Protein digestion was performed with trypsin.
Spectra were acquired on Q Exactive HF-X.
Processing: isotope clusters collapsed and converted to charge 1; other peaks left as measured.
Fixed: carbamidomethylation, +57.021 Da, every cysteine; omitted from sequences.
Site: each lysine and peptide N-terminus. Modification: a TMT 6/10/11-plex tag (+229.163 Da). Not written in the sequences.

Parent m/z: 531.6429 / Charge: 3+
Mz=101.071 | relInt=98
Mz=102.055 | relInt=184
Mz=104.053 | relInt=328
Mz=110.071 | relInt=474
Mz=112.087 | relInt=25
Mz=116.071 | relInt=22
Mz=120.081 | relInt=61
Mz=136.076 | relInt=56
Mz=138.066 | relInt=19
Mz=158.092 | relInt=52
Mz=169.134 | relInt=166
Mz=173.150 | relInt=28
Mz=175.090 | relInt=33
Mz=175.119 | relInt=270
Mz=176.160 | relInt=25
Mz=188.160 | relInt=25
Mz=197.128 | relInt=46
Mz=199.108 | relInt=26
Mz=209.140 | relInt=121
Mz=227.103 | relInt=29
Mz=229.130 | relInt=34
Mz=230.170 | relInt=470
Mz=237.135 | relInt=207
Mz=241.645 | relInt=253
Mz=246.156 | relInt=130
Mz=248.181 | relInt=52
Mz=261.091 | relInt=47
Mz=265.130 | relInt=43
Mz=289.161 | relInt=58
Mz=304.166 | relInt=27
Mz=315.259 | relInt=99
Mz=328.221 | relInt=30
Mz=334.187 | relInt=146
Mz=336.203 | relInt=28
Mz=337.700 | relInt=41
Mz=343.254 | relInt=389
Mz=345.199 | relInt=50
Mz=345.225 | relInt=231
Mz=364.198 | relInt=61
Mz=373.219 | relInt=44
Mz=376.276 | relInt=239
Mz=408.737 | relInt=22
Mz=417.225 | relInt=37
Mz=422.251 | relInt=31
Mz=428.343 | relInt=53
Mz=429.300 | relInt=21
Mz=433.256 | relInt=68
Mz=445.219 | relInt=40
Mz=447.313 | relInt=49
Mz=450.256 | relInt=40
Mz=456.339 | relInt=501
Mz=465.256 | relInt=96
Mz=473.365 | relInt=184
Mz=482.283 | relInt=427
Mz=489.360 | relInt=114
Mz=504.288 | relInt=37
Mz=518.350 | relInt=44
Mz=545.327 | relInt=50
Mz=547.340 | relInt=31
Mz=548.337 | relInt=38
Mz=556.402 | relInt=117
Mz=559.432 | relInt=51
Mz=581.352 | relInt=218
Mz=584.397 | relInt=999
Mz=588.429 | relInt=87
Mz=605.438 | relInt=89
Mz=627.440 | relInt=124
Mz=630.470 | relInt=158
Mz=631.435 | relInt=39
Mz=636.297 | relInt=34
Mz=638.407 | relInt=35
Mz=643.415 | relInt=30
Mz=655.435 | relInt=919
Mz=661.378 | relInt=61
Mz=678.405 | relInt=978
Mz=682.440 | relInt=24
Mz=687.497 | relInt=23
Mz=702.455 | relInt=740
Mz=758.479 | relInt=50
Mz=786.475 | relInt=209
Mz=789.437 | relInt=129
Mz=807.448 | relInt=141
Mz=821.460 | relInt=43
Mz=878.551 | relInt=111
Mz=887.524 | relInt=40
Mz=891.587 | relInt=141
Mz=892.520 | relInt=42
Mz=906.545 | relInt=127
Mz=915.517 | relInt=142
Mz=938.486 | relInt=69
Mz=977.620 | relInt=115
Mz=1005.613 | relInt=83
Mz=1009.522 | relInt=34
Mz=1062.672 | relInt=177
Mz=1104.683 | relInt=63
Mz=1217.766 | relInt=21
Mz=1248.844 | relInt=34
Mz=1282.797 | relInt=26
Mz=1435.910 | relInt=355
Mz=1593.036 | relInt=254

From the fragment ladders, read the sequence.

Precursor m/z = 531.6429, charge = 3+, neutral mass = 1591.907 Da.

y series (read from the C-terminus; start 19.018, water plus a proton):
y1 175.119: +156.101 = R
y2 246.156: +71.037 = A
y3 345.225: +99.069 = V
y4 482.283: +137.058 = H
y5 581.352: +99.069 = V
y6 678.405: +97.053 = P
y7 807.448: +129.043 = E
y8 938.486: +131.038 = M
y9 1009.522: +71.036 = A
The last y ion falls 583.39 short of MH+, which corresponds to a gap (residues unknown)

Start at 1.007 (a proton) and follow the b series from the N-terminus:
b1 343.254: +342.247 = L/I with the terminal +229.16
b2 456.339: +113.085 = L/I
b3 584.397: +128.058 = Q
b4 655.435: +71.038 = A
b5 786.475: +131.040 = M
b6 915.517: +129.042 = E

The peptide that matches is LLQAMEPVHVAR, with a calculated mass of 1591.907 Da. The masses do not tell L from I, so that choice is not read from the ladders.

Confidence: 99%
Assignments: 175.119 y1+, 246.156 y2+, 345.225 y3+, 482.283 y4+, 241.645 y4++, 581.352 y5+, 678.405 y6+, 807.448 y7+, 938.486 y8+, 1009.522 y9+, 343.254 b1+, 456.339 b2+, 584.397 b3+, 655.435 b4+, 786.475 b5+, 915.517 b6+, 158.092 y1-NH3+, 229.130 y2-NH3+, 465.256 y4-NH3+, 661.378 y6-NH3+, 789.437 y7-H2O+, 638.407 b4-NH3+, 315.259 a1+, 428.343 a2+, 556.402 a3+, 627.440 a4+, 758.479 a5+, 887.524 a6+, 169.134 PV-CO internal, 197.128 PV internal, 199.108 EP-CO internal, 209.140 VH-CO internal, 227.103 EP internal, 237.135 VH internal, 261.091 ME internal, 334.187 PVH internal, 336.203 VHV internal, 433.256 PVHV internal, 101.071 Q immonium, 102.055 E immonium, 104.053 M immonium, 110.071 H immonium, 112.087 R-NH3 immonium, 230.170 intact tag